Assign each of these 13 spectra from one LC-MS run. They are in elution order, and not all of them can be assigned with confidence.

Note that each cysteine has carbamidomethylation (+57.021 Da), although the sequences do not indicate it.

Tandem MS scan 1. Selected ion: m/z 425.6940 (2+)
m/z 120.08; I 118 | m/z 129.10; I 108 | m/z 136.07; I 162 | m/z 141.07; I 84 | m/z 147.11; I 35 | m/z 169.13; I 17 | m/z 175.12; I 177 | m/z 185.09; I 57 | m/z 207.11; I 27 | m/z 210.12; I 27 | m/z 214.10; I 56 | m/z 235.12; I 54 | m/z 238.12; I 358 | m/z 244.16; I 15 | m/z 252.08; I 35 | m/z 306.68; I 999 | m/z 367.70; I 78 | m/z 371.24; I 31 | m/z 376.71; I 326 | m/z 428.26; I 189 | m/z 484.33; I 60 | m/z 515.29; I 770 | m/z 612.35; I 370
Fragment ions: 141.07 -> b2-H3PO4; 175.12 -> y1; 185.09 -> int(PS); 238.12 -> b3-H3PO4; 306.68 -> y6(2+); 371.24 -> y3; 376.71 -> p-H3PO4(2+); 428.26 -> y4; 515.29 -> y5; 612.35 -> y6
Ranking:
1) S[Phospho]APSGPVR, probability 99%

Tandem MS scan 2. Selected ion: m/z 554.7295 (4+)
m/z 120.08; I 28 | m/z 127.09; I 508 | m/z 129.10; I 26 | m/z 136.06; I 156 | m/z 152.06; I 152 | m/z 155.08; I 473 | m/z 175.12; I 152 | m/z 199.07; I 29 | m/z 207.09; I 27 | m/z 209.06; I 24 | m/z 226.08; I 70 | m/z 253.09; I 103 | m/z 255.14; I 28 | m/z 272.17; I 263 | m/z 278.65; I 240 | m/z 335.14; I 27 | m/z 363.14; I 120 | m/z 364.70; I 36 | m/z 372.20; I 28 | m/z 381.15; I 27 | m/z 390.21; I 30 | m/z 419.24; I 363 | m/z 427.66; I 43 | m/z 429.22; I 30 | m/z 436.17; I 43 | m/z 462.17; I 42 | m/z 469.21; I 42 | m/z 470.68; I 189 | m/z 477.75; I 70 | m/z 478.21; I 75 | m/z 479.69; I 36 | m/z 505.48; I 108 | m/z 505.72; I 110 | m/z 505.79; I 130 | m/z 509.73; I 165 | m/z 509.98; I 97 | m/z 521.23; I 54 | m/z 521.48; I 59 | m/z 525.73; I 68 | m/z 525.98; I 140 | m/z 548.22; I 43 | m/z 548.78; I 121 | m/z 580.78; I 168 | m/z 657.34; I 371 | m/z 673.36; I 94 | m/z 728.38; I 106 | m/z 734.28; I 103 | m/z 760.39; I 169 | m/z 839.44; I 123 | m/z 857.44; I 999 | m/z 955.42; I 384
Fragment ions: 120.08 -> Imm-F; 175.12 -> y1; 226.08 -> b2-H2O; 255.14 -> y2-NH3; 272.17 -> y2; 278.65 -> y4(2+); 363.14 -> b3-H2O; 364.70 -> y6(2+); 381.15 -> b3; 419.24 -> y3; 436.17 -> b8-H2O(2+); 479.69 -> b9-H3PO4(2+); 548.22 -> b5-H2O; 548.78 -> y10-CH4SO(2+); 580.78 -> y10(2+); 657.34 -> y5; 728.38 -> y6; 734.28 -> b7-H2O
Ranking:
1) ENHGQADHS[Phospho]PSM[Oxidation]TATHFPR, probability 90%

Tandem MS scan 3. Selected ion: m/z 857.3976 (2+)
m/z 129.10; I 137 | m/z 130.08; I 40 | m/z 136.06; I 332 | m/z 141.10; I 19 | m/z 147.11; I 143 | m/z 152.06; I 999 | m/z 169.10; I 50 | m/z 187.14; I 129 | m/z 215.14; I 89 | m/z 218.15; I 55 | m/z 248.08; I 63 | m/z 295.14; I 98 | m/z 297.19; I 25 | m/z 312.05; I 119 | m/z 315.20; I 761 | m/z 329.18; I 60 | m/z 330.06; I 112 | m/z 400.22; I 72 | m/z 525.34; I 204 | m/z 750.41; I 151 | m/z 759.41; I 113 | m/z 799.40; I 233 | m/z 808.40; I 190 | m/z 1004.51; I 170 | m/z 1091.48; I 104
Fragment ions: 129.10 -> y1-H2O; 130.08 -> y1-NH3; 141.10 -> int(PA-CO); 147.11 -> y1; 169.10 -> int(PA); 187.14 -> a2; 215.14 -> b2; 218.15 -> y2; 297.19 -> y3-H2O; 315.20 -> y3; 329.18 -> b3; 400.22 -> b4; 525.34 -> y5; 808.40 -> p-H3PO4(2+); 1004.51 -> y9; 1091.48 -> b10-H3PO4
Ranking:
1) TLNAET[Phospho]PKSS[Phospho]PLPAK, probability 85%
2) TLNAET[Phospho]PKS[Phospho]SPLPAK, probability 15%

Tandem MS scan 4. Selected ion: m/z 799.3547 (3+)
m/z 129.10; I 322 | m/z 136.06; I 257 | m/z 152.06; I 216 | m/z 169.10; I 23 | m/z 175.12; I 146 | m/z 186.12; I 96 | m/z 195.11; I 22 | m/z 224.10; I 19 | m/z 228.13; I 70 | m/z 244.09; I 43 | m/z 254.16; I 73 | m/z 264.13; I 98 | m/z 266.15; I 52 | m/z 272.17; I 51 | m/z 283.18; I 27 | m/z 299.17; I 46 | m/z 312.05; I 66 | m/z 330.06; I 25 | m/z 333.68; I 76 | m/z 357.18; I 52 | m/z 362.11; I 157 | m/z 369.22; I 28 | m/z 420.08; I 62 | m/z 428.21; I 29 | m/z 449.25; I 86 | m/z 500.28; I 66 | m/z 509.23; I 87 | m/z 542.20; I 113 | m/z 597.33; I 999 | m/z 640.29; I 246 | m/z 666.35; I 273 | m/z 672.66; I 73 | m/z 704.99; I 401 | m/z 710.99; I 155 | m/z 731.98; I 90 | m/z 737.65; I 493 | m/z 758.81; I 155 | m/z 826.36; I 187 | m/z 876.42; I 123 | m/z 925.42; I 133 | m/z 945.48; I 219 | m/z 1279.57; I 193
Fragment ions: 169.10 -> b2-NH3; 175.12 -> y1; 186.12 -> b2; 266.15 -> b3-NH3; 283.18 -> b3; 299.17 -> y5(2+); 333.68 -> y6-H3PO4(2+); 362.11 -> int(PPS[Phospho]); 449.25 -> b5-H3PO4; 500.28 -> y4; 597.33 -> y5; 666.35 -> y6-H3PO4; 737.65 -> y19(3+); 826.36 -> y14(2+); 876.42 -> y16-H3PO4(2+); 925.42 -> y16(2+)
Ranking:
1) GKPPS[Phospho]PTPWSGSNMKS[Phospho]PPVER, probability 90%

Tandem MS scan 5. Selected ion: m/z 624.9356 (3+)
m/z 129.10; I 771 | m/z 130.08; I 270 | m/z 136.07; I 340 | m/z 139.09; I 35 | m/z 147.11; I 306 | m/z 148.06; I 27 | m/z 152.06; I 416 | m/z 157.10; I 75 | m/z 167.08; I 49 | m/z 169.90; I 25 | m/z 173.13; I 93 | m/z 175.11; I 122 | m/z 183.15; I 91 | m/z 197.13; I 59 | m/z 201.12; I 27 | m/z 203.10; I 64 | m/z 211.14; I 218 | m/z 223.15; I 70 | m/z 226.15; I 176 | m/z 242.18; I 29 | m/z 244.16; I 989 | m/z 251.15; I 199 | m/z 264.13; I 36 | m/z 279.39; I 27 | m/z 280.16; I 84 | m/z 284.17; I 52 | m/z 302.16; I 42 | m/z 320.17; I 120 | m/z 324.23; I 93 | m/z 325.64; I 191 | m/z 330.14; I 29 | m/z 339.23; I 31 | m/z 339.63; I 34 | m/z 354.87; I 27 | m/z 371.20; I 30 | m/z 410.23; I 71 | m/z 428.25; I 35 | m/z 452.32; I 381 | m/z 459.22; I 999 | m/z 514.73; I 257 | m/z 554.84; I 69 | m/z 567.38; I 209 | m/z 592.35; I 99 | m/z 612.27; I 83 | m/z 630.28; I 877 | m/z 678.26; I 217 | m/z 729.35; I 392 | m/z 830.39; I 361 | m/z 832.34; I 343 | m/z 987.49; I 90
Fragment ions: 129.10 -> y1-H2O; 130.08 -> y1-NH3; 147.11 -> y1; 223.15 -> a2; 251.15 -> b2; 284.17 -> y2; 320.17 -> b3-H3PO4; 339.63 -> b5(2+); 371.20 -> y3; 612.27 -> y6-H2O; 630.28 -> y6; 678.26 -> b5; 729.35 -> y7; 830.39 -> y8; 832.34 -> b7-H3PO4
Ranking:
1) HLS[Phospho]PYAT[Phospho]LTVGDSSHK, probability 60%
2) HLSPY[Phospho]AT[Phospho]LTVGDSSHK, probability 25%
3) HLS[Phospho]PY[Phospho]ATLTVGDSSHK, probability 10%

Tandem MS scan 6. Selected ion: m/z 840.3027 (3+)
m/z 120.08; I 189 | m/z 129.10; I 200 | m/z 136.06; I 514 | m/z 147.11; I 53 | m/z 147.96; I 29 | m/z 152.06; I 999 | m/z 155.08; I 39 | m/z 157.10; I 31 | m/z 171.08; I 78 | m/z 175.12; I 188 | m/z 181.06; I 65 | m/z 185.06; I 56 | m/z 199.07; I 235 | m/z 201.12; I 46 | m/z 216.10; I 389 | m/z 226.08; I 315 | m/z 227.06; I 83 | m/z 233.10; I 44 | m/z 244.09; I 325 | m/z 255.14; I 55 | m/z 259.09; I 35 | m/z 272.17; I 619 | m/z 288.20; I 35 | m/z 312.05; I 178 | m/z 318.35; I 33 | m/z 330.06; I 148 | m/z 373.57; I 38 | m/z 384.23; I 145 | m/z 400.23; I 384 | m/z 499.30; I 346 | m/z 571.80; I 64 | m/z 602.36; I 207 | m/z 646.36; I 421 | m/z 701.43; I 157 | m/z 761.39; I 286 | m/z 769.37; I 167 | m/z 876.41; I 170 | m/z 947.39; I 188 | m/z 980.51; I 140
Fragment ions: 120.08 -> Imm-F; 175.12 -> y1; 216.10 -> a2; 226.08 -> b2-H2O; 227.06 -> b2-NH3; 244.09 -> b2; 255.14 -> y2-NH3; 272.17 -> y2; 400.23 -> y3; 499.30 -> y4; 646.36 -> y5; 761.39 -> y6; 876.41 -> y7
Ranking:
1) NES[Phospho]EDNKFSDDS[Phospho]DDDFVQPR, probability 35%
2) NESEDNKFS[Phospho]DDS[Phospho]DDDFVQPR, probability 30%
3) NES[Phospho]EDNKFS[Phospho]DDSDDDFVQPR, probability 25%

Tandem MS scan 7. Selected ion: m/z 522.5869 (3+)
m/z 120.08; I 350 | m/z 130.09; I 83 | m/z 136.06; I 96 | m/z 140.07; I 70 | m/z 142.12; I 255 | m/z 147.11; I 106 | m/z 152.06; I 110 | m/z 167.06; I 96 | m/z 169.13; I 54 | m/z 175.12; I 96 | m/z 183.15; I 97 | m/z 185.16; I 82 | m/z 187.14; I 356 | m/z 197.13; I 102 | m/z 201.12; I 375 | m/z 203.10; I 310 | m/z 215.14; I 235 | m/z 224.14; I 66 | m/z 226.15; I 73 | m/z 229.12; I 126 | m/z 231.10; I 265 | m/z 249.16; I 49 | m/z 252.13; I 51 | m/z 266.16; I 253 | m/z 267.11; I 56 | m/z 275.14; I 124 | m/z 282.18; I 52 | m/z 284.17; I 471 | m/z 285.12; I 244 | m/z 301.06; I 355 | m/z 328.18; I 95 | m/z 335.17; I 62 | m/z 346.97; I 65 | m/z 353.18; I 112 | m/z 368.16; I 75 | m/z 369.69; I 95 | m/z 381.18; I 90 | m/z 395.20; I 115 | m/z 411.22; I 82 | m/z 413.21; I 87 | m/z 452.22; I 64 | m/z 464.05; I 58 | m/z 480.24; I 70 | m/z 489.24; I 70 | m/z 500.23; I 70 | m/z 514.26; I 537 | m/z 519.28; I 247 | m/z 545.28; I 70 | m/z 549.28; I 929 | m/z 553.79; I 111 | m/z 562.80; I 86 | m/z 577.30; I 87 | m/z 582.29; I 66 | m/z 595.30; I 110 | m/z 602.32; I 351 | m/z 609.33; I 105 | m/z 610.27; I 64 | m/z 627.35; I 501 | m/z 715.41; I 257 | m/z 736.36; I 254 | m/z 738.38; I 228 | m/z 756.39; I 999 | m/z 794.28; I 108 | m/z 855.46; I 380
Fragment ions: 130.09 -> y1-NH3; 147.11 -> y1; 187.14 -> a2; 197.13 -> b2-H2O; 201.12 -> int(VE-CO); 203.10 -> int(TE-CO); 215.14 -> b2; 229.12 -> int(VE); 231.10 -> int(TE); 266.16 -> y2-H2O; 267.11 -> int(EH); 284.17 -> y2; 368.16 -> int(TEH); 369.69 -> y6-H2O(2+); 395.20 -> y3-H2O; 413.21 -> y3; 500.23 -> b5-H3PO4; 514.26 -> y4; 519.28 -> y9-H3PO4(2+); 562.80 -> y10-H3PO4(2+); 609.33 -> y5-H2O; 627.35 -> y5; 738.38 -> y6-H2O; 756.39 -> y6; 855.46 -> y7
Ranking:
1) ITESS[Phospho]LVEITEHK, probability 85%
2) ITES[Phospho]SLVEITEHK, probability 15%

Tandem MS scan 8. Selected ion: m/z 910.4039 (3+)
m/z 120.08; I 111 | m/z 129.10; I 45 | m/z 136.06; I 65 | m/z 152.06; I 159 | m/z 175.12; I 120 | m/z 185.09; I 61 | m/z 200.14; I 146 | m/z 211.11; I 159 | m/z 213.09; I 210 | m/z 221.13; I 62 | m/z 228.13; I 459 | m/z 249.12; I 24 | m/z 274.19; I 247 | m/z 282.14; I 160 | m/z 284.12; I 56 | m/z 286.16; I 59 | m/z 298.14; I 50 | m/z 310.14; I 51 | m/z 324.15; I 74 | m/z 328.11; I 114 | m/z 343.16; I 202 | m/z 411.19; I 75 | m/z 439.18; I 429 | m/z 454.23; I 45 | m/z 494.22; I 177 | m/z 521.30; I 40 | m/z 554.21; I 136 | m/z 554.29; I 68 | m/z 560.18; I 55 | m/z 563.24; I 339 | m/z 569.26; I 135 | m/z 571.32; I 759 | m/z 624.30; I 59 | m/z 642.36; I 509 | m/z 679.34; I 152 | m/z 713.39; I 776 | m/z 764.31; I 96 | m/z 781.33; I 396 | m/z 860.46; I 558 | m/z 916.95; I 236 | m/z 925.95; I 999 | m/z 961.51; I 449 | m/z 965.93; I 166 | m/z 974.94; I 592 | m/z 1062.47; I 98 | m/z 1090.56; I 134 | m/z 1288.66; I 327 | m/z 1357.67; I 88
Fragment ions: 120.08 -> Imm-F; 175.12 -> y1; 185.09 -> int(PS); 200.14 -> a2; 211.11 -> b2-NH3; 213.09 -> int(DP); 221.13 -> int(TF-CO); 228.13 -> b2; 249.12 -> int(TF); 274.19 -> y2; 286.16 -> y5(2+); 298.14 -> int(PAE); 310.14 -> int(PDP); 324.15 -> int(PEP); 328.11 -> int(DPD); 343.16 -> b3; 411.19 -> int(EPPS); 439.18 -> int(PDPE); 494.22 -> int(PPSPD); 554.29 -> y5-NH3; 571.32 -> y5; 642.36 -> y6; 679.34 -> y13-H3PO4(2+); 713.39 -> y7; 764.31 -> b7-NH3; 781.33 -> b7; 860.46 -> y8; 925.95 -> y18-H3PO4(2+); 961.51 -> y9; 965.93 -> y18-H2O(2+); 974.94 -> y18(2+); 1062.47 -> b10; 1090.56 -> y10; 1288.66 -> y12; 1357.67 -> y13-H3PO4
Ranking:
1) NLDPDPEPPSPDS[Phospho]PTETFAAPAEVR, probability 98%

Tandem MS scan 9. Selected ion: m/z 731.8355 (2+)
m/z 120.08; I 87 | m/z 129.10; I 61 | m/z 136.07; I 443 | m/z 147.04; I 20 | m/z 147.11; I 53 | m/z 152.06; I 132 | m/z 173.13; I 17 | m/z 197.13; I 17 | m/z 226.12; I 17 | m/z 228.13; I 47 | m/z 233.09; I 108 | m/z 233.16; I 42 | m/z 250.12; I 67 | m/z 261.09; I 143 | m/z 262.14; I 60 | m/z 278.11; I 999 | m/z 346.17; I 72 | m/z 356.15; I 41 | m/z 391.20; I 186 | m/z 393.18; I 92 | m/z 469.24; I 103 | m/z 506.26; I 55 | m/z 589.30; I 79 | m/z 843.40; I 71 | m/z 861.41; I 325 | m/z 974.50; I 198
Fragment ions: 129.10 -> y1-H2O; 136.07 -> Imm-Y; 147.11 -> y1; 228.13 -> int(NI); 250.12 -> a2; 261.09 -> b2-NH3; 262.14 -> y2; 278.11 -> b2; 391.20 -> b3; 393.18 -> y3; 506.26 -> y4; 589.30 -> y5-H3PO4; 861.41 -> y8-H3PO4; 974.50 -> y9-H3PO4
Ranking:
1) YNILGTNT[Phospho]IMDK, probability 70%
2) YNILGT[Phospho]NTIMDK, probability 25%

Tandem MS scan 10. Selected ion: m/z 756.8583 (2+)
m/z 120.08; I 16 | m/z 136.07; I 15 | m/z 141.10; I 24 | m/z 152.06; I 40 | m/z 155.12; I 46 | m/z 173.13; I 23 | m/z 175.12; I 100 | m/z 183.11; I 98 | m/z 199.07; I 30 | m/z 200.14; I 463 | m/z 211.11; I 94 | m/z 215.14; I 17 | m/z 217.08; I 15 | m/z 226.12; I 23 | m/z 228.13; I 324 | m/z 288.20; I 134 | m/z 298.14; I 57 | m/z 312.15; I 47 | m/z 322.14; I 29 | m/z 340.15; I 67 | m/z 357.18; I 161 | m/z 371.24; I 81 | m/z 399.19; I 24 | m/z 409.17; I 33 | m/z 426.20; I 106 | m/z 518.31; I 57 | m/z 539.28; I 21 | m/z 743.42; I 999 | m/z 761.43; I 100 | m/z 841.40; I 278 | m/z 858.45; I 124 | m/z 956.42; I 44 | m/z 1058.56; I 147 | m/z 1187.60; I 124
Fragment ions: 120.08 -> Imm-F; 175.12 -> y1; 199.07 -> int(ES-H2O); 200.14 -> a2; 211.11 -> b2-NH3; 217.08 -> int(ES); 226.12 -> int(PQ); 228.13 -> b2; 288.20 -> y2; 340.15 -> b3-NH3; 357.18 -> b3; 371.24 -> y3-H3PO4; 426.20 -> b4-H2O; 518.31 -> y4-H3PO4; 539.28 -> b5-H2O; 743.42 -> y6-H3PO4; 841.40 -> y6; 858.45 -> y7-H3PO4; 956.42 -> y7; 1058.56 -> y9-H3PO4; 1187.60 -> y10-H3PO4
Ranking:
1) NLESIDPQFT[Phospho]IR, probability 99%

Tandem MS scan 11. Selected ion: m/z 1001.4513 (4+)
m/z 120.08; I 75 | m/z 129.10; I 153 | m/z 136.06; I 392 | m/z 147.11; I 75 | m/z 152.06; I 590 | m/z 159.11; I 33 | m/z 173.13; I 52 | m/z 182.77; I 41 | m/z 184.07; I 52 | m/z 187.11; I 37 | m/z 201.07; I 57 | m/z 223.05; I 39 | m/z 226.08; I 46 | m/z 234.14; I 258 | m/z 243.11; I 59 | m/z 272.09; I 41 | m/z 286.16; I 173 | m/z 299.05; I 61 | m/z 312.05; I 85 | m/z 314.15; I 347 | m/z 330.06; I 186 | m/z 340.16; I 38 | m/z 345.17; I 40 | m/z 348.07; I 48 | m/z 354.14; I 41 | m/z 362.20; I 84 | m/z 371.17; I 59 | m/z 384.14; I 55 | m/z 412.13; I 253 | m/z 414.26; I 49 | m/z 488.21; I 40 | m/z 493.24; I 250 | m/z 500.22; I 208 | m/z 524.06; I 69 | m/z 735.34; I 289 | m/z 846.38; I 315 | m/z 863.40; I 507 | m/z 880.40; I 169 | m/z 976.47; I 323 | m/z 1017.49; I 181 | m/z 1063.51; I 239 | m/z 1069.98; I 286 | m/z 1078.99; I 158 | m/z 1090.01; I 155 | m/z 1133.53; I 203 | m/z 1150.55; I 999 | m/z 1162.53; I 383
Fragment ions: 120.08 -> Imm-F; 129.10 -> y1-H2O; 147.11 -> y1; 159.11 -> int(SV-CO); 187.11 -> int(SV); 201.07 -> b2-H3PO4; 234.14 -> y2; 243.11 -> int(QN); 299.05 -> b2; 314.15 -> b3-H3PO4; 345.17 -> y3-NH3; 362.20 -> y3; 371.17 -> b4-H3PO4; 384.14 -> a3; 412.13 -> b3; 493.24 -> y4; 500.22 -> b5-H3PO4; 735.34 -> y6; 846.38 -> y7-NH3; 863.40 -> y7; 976.47 -> y8; 1063.51 -> y9; 1133.53 -> y10-NH3; 1150.55 -> y10; 1162.53 -> b23-H3PO4(2+)
Ranking:
1) S[Phospho]MIGEPTNFVHTAHVGSGDLFSGMNSVSSIQNQMQSK, probability 85%
2) something unlisted, probability 15%

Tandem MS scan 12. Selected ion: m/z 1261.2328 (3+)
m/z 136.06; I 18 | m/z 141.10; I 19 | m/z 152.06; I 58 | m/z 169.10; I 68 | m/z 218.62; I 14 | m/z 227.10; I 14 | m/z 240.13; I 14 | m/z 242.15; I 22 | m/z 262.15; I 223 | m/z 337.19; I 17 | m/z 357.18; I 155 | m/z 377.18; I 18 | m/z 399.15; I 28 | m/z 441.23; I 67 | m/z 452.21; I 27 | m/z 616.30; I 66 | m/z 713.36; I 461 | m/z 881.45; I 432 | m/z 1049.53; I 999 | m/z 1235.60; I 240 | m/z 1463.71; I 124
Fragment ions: 141.10 -> a2; 169.10 -> b2; 227.10 -> int(PE); 240.13 -> int(APA); 242.15 -> int(LQ); 262.15 -> y2; 337.19 -> int(PAPA); 357.18 -> y7(2+); 377.18 -> y3; 399.15 -> int(PEGD); 441.23 -> y9(2+); 452.21 -> int(PPAAD); 616.30 -> y6; 713.36 -> y7; 881.45 -> y9; 1049.53 -> y11; 1235.60 -> y13; 1463.71 -> y15
Ranking:
1) APEGDDFLS[Phospho]LHAESDGEGALQVDLGEPAPAPPAADSR, probability 45%
2) APEGDDFLSLHAES[Phospho]DGEGALQVDLGEPAPAPPAADSR, probability 45%

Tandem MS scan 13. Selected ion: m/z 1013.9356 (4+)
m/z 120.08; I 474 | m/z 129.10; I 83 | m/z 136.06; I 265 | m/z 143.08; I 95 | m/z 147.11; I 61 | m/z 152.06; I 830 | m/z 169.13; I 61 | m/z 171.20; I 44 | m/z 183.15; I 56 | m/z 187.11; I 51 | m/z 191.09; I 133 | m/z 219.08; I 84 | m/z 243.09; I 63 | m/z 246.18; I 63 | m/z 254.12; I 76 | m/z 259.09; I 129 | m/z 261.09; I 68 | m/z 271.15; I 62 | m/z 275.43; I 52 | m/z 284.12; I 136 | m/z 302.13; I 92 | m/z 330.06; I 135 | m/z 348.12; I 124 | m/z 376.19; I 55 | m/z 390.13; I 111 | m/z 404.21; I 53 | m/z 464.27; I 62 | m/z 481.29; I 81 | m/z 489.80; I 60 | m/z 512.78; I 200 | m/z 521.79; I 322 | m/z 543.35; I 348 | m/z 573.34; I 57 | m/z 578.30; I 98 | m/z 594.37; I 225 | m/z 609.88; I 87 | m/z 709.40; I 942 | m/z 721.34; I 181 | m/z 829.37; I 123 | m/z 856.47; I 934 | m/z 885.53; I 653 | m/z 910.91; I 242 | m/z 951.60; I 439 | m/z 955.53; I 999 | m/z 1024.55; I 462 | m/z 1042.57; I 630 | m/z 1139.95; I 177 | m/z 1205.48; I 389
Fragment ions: 120.08 -> Imm-F; 129.10 -> y1-H2O; 147.11 -> y1; 187.11 -> int(VS); 219.08 -> int(SM); 246.18 -> y2; 254.12 -> b2-NH3; 259.09 -> int(EE); 261.09 -> int(ME); 271.15 -> b2; 348.12 -> int(SME); 376.19 -> int(LDF); 390.13 -> int(MEE); 481.29 -> b4; 512.78 -> b9-H2O(2+); 521.79 -> b9(2+); 543.35 -> y5; 578.30 -> b10-H2O(2+); 594.37 -> b5; 709.40 -> b6; 829.37 -> y14-H3PO4(2+); 856.47 -> b7; 885.53 -> y7; 910.91 -> y15-H3PO4(2+); 955.53 -> b8; 1024.55 -> b9-H2O; 1042.57 -> b9
Ranking:
1) NRPLLDFVSMEELNDMDDYDS[Phospho]EDDNDWRPTVVK, probability 85%
2) something unlisted, probability 15%

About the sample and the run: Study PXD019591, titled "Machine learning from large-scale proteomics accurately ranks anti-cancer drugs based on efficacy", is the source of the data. Material from Homo sapiens was analysed. Recorded for this sample: material: cancer cell line. Protease: trypsin. The spectra were recorded on Q Exactive Plus.